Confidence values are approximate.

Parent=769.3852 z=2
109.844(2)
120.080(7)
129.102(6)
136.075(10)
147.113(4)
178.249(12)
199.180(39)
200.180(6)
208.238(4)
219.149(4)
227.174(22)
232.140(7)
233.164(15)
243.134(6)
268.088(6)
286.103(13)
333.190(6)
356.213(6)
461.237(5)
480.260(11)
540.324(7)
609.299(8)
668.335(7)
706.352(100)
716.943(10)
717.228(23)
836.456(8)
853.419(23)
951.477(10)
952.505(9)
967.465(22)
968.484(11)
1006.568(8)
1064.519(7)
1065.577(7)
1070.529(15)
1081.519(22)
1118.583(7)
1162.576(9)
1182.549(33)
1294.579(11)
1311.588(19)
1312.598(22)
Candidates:
1) LLETNNFPEFTGR (prob. 99%)
Formula: C69H104N18O22
Calculated mass: 1536.7573 Da
Mass error: -0.9 ppm
Backbone bonds with an ion: 10 of 12
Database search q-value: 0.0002
Observed mass: 1536.756 Da
Peak assignments:
m/z 232.140: y2
m/z 333.190: y3
m/z 480.260: y4
m/z 609.299: y5
m/z 706.352: y6
m/z 853.419: y7
m/z 967.465: y8
m/z 1081.519: y9
m/z 1182.549: y10
m/z 1311.588: y11
m/z 227.174: b2
m/z 356.213: b3
m/z 1294.579: y11-NH3
m/z 668.335: b6-NH3
m/z 199.180: a2
m/z 243.134: internal LE
m/z 120.080: immonium F
m/z 1312.598: y11 isotope

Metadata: Recorded for this sample: organism: Saccharomyces cerevisiae. The digesting enzyme was trypsin. Fragmentation by HCD.